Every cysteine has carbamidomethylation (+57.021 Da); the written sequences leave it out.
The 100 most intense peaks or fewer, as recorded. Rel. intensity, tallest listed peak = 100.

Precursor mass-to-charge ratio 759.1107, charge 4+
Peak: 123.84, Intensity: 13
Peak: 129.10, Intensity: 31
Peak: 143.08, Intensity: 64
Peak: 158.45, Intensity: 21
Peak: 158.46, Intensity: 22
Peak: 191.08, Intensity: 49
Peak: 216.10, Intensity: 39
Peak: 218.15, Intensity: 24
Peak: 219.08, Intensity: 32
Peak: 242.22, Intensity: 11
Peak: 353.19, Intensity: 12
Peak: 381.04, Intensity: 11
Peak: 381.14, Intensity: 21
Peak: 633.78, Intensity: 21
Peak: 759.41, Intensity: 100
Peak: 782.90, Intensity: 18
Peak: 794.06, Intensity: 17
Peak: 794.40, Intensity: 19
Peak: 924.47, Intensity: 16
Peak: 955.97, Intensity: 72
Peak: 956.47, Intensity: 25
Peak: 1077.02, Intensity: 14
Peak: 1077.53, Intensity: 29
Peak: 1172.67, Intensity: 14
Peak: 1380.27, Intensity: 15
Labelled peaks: y1-H2O 129.10, a2 191.08, y2 218.15, b2 219.08, y21+++ 794.06, y16++ 955.97, y18++ 1077.02, y18++ isotope 1077.53
Candidates, best first:
- SMNTGYAGVQNPLFFKENTHM(+15.99)LFGDAK, low, 60%
Observed mass: 3032.414 Da

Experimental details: The sample analysed here came from Escherichia coli. The study asks which proteins localize E. coli mRNAs to the cell poles. Polar transcripts tagged with MS2 binding sites, or an untagged binding-site control, were expressed in a minicell-producing strain. Proteins bound to MS2-GFP were pulled down from purified minicells with anti-GFP and identified by LC-MS/MS. Sample details: strain: chi1488 (minicell-producing); material: minicells (cell poles); extract: anti-GFP pull-down of MS2-GFP-bound RNA, on-bead tryptic digest. The enzyme used for digestion was trypsin. Acquisition was done on Q Exactive Plus. Multiply charged fragments may be listed at their singly charged m/z, since the data were charge-deconvoluted.